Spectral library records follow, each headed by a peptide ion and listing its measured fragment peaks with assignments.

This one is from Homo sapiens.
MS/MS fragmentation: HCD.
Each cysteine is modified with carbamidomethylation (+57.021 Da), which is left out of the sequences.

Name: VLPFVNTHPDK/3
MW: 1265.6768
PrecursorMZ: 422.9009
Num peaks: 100
102.0556 4
104.0534 23
110.0717 33 Imm-H
120.0811 38 Imm-F
129.1025 19 y1-H2O
130.0865 12 y1-NH3
136.0758 10
143.1182 5
147.1130 20 y1
157.1340 2
171.1130 7
173.1287 12
175.1193 6
183.1499 2
185.0929 3 internal PD-CO
185.1652 100 a2
197.1288 2
199.1086 3
199.1811 4
201.1235 7
204.1348 2
209.1308 6
209.1435 6
213.0874 6 internal PD
213.1600 20 b2
217.1340 70 internal PF-CO
219.1498 17 internal FV-CO
223.1560 2
227.1035 5
228.1351 3
235.1196 5 internal HP
239.1152 2 internal TH
242.1507 2
245.1288 40 internal PF
247.1442 4 internal FV
262.1393 13 y2
262.1524 3
291.1204 2
334.6802 6
335.1467 3 internal NTH-H2O
341.1825 6 y3-H2O
344.1974 7 internal PFV
346.1791 2
348.6779 2
350.1457 2 internal HPD
352.1826 20 y9 3+
353.1572 11 internal NTH
356.1757 2 y6 2+
357.2135 39
359.1929 54 y3
374.2403 4
375.2354 10
405.7108 5 y7 2+
406.2194 5
434.2148 4
452.2257 13 internal VNTH
454.2298 10
454.7175 6
458.2410 4 internal PFVN
463.7227 2
474.3042 12
478.2421 5 y4-H2O
479.2428 14 y8 2+
484.2571 2
487.3246 9
496.2545 6 y4
527.7693 15 y9 2+
539.3198 5
541.2756 5
559.2889 2 internal PFVNT
567.3148 4
571.3002 10
575.3514 43
576.7821 2
581.2841 5
597.3005 10 y5
598.3582 2
599.2942 10
616.3670 14
664.3058 4
668.3501 7
674.4201 9
678.3389 3
682.3146 4
693.3350 5 y6-H2O
694.3181 6 y6-NH3
696.3463 7 internal PFVNTH
710.3665 3
711.3423 40 y6
713.4199 35
731.4426 30
749.4045 2
792.4007 5 y7-H2O
793.3893 2 y7-NH3
810.4109 50 y7
829.3829 2
866.4570 2
939.4669 2 y8-H2O
940.4602 4 y8-NH3
957.4804 38 y8
Probability correct: 0.99

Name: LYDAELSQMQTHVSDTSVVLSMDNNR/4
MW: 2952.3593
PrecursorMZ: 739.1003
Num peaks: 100
104.0534 3 Imm-M
110.0718 3 Imm-H
120.0812 7
136.0759 18 Imm-Y
143.0817 4
147.1126 2
159.0765 3 internal DA-CO
173.1289 3 internal LS-CO
175.1194 5 y1
185.1654 6 internal VL-CO
187.0719 4 internal DA
191.0853 2
199.1811 3
201.0878 3 internal AE
201.1238 5 internal LS
213.1606 3 internal VL
227.1757 2
249.1237 2
249.1603 21 a2
272.1359 2 y2-NH3
277.1552 7 b2
279.0981 3 internal YD
282.1817 2 internal VLS-H2O
289.1620 2 y2
300.1922 2 internal VLS
314.1719 3 internal AEL
316.1144 8 internal DAE
350.1354 3 internal YDA
373.1517 2
386.1791 2 y3-NH3
392.1824 13 b3
403.2058 19 y3
429.1993 6 internal DAEL
463.2188 4 b4
479.1788 4 internal YDAE
501.2054 2 y4-NH3
518.2325 32 y4
542.2829 2
564.2645 3 a5
574.2529 2 b5-H2O
592.2612 9 b5
632.2476 2 y5-NH3
649.2727 34 y5
661.2832 2
662.7811 4
692.3030 2
705.3492 5 b6
710.3118 2
718.2916 4 y6-H2O
719.2766 3 y6-NH3
736.3047 100 y6
754.8498 2
789.3439 2
792.3759 3 b7
797.8438 3
802.3724 2 b14 2+
806.8511 2
807.3545 2
812.3705 3
831.3766 5 y7-H2O
838.3679 2
849.3893 51 y7
859.8889 3 b15 2+
860.3889 3 b15 2+ isotope
882.3796 2
901.4072 2 b16-H2O 2+
910.4133 3 b16 2+
920.4364 3 b8
922.9088 3
925.4572 2
927.4055 3
930.4402 3 y8-H2O
935.9193 6
944.9249 4 b17-H2O 2+
945.4252 6 b17-H2O 2+ isotope
948.4585 16 y8
951.3983 2
954.4330 2
969.4088 2
994.9565 2 b18-NH3 2+
996.0022 3
1014.4337 3
1030.5492 2
1051.4777 2 b9
1068.4762 2
1097.4724 3
1115.4792 2
1166.4866 4
1184.4979 7
1202.5126 2
1279.5692 2
1283.5740 4
1297.5813 3
1301.5831 3
1396.6493 2
1400.6522 2
1427.6327 2
1513.7385 2
1516.7220 3 b13
1612.6921 2
Probability correct: 0.99

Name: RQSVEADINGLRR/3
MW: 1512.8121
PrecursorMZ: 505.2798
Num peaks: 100
102.0555 5 Imm-E
110.0717 4
112.0874 9 Imm-R-NH3
115.0871 4
120.0811 5
126.3573 2
126.3631 2
129.1024 9
130.0862 2
136.0759 6
140.0818 2
147.1131 3
157.1086 9 y1-H2O
158.0925 2 y1-NH3
173.1288 11
175.1193 25 y1
187.0715 2 internal AD
187.1076 2 internal SV
201.1239 5 internal VE-CO
209.9279 3
209.9405 2
211.1189 2
215.1395 9
222.1403 2
222.6562 2 y3 2+
226.1192 4
228.1343 2 internal IN
229.1178 2 internal VE
251.1664 4 y4 2+
291.1624 2
299.6754 3 y5-NH3 2+
300.6588 2 b5 2+
308.1881 6 y5 2+
314.1933 2 y2-NH3
316.1148 2 internal EAD
319.1729 2
347.2122 2
355.7251 2
356.2164 5 y6-NH3 2+
364.7304 100 y6 2+
372.1991 4 b3
376.1983 3
390.2094 3
393.2249 10
393.6903 2 b7 2+
422.2435 2 y7 2+
427.2774 2 y3-NH3
435.2712 3
443.2732 3 a4
457.7627 12 y8 2+
471.2682 9 b4
484.3002 11 y4-NH3
485.5952 2
487.2880 4
489.2820 11
490.6137 2
493.5994 3
493.9316 3
499.2752 7 parent-H2O 3+
499.6034 39 parent-NH3 3+
501.3253 4 y4
522.2847 2 y9 2+
554.3433 2
555.3386 3
571.8204 2 y10 2+
572.3105 6
572.3537 2
573.3500 2
576.3116 7
581.3143 5
583.2829 4 b5-NH3
598.3425 21 y5-NH3
600.3098 20 b5
609.3091 3
615.3251 7
615.3766 3
615.8348 5
643.3506 2 a6
656.8627 2
661.8473 3 b12-NH3 2+
670.3593 11 b12 2+
671.3528 12 b6
679.3633 23 y12 2+
682.4614 7
688.3749 2
711.4266 4 y6-NH3
714.3907 6
719.3741 2
727.8885 7
746.3795 7
748.8976 2
768.3643 2 b7-H2O
769.3477 14 b7-NH3
786.3743 86 b7
810.3771 7
826.4510 3 y7-NH3
881.4523 3 b8-H2O
897.4900 2 y8-NH3
899.4604 3 b8
1200.6326 2
Probability correct: 0.99

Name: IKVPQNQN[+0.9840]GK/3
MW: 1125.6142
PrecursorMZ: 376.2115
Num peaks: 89
100.0759 10
101.0711 8 Imm-Q
101.1075 2 Imm-K
110.0713 2
112.0506 25
115.0866 7
120.0808 3
129.1021 100 y1-H2O
130.0862 5 y1-NH3
132.0767 2
136.0615 24
141.1019 2
142.9381 2
143.1176 2
147.1125 9 y1
158.0920 2
164.0563 3
164.9202 2
169.1331 2
171.1125 2
175.1185 5
183.1489 6
186.1231 3 y2-H2O
197.1279 4
198.1232 2
204.1338 27 y2
205.6594 6
210.1597 2
211.1436 3 b4-NH3 2+
226.0817 2
226.1180 7
228.1700 15
242.1856 13 b2
243.1083 2
246.9676 2
250.0927 2
256.1648 8
269.6884 5
279.1255 3
301.1499 2 y3-H2O
309.6827 2
310.6783 2
312.0487 2
316.1303 2
319.1603 19 y3
319.6838 5
323.2429 2 b3-H2O
340.1616 2 internal PQN
341.2538 12 b3
353.2181 4
357.1861 2
358.0672 2
367.2389 2
370.5356 3 parent-NH3 3+
385.1765 12 y7-NH3 2+
393.6896 37 y7 2+
412.1823 1
426.7134 2
428.2243 2
429.2076 3 y4-H2O
430.1919 10 y4-NH3
434.7122 2 y8-NH3 2+
438.3062 2 b4
443.2239 4 y8 2+
447.2197 5 y4
452.2859 2
453.2825 3 internal KVPQ
455.3327 2
464.2267 4
467.2975 3
481.7328 2
490.2447 3
498.7577 7 y9-NH3 2+
507.2715 11 y9 2+
544.2337 4 y5-NH3
550.2986 2
561.2614 12 y5
566.2181 2
566.3647 3 b5
583.2451 4 internal PQNQN[+0.9840]
615.8404 2
638.3600 2
652.4110 2
672.2938 3 y6-NH3
689.3223 3 y6
734.3090 2
751.3331 4
769.3460 5 y7-NH3
786.3719 17 y7
Probability correct: 0.99